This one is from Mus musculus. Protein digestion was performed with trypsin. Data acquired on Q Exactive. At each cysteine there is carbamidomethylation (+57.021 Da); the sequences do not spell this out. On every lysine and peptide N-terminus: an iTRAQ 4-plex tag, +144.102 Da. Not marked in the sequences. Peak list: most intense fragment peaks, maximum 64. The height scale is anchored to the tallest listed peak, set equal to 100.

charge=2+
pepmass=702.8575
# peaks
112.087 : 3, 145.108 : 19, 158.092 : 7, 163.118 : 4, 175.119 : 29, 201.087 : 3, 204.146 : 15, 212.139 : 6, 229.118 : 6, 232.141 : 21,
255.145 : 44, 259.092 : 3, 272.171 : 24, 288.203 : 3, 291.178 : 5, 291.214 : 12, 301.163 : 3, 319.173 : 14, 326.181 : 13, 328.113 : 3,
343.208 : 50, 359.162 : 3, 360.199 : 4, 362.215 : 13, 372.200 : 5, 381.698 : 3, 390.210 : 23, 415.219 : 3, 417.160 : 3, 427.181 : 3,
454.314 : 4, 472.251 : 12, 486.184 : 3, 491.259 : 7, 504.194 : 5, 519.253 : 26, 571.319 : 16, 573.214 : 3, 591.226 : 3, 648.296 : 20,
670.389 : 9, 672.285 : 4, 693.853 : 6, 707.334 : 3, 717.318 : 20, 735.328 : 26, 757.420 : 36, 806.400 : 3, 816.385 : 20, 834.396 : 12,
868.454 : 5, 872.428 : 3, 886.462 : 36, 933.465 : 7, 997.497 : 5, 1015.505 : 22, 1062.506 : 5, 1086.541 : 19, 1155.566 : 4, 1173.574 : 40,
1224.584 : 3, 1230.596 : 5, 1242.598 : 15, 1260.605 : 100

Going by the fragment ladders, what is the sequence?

Since the precursor at m/z 702.8575 has charge 2+, its neutral mass is 1403.700 Da.

Reading from the C-terminal end, the y series starts at water plus a proton (19.018):
y1 175.119: +156.101 = R
y2 272.171: +97.052 = P
y3 343.208: +71.037 = A
y4 472.251: +129.043 = E
y5 571.319: +99.068 = V
y6 670.389: +99.070 = V
y7 757.420: +87.031 = S
y8 886.462: +129.042 = E
y9 1015.505: +129.043 = E
y10 1086.541: +71.036 = A
y11 1173.574: +87.033 = S
From: last y ion; to: whole peptide (MH+); difference: 231.13 = S with the terminal +144.10

From the N-terminus, the b series, with one proton (1.007) as its origin:
b1 232.141: +231.134 = S with the terminal +144.10
b2 319.173: +87.032 = S
b3 390.210: +71.037 = A
b4 519.253: +129.043 = E
b5 648.296: +129.043 = E
b6 735.328: +87.032 = S
b7 834.396: +99.068 = V
b8 933.465: +99.069 = V
b9 1062.506: +129.041 = E
b11 1230.596: +168.090 = tentatively A + P, order unknown
Remaining mass between the last b ion and MH+ - H2O: 156.10 = R

The peptide assignment is SSAEESVVEAPR, for which the calculated mass is 1403.701 Da.

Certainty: 0.99
Assigned peaks: 175.119 y1; 272.171 y2; 343.208 y3; 472.251 y4; 571.319 y5; 670.389 y6; 757.420 y7; 886.462 y8; 1015.505 y9; 1086.541 y10; 1173.574 y11; 232.141 b1; 319.173 b2; 390.210 b3; 519.253 b4; 648.296 b5; 735.328 b6; 834.396 b7; 933.465 b8; 1062.506 b9; 1230.596 b11; 158.092 y1-NH3; 255.145 y2-NH3; 326.181 y3-NH3; 868.454 y8-H2O; 997.497 y9-H2O; 1155.566 y11-H2O; 301.163 b2-H2O; 372.200 b3-H2O; 717.318 b6-H2O; 816.385 b7-H2O; 204.146 a1; 291.178 a2; 362.215 a3; 491.259 a4; 707.334 a6; 806.400 a7; 693.853 precursor-H2O^2+; 201.087 internal-AE; 229.118 internal-VE; 259.092 internal-EE; 415.219 internal-ESVV; 417.160 internal-SAEE; 112.087 immonium R-NH3; 145.108 tag ion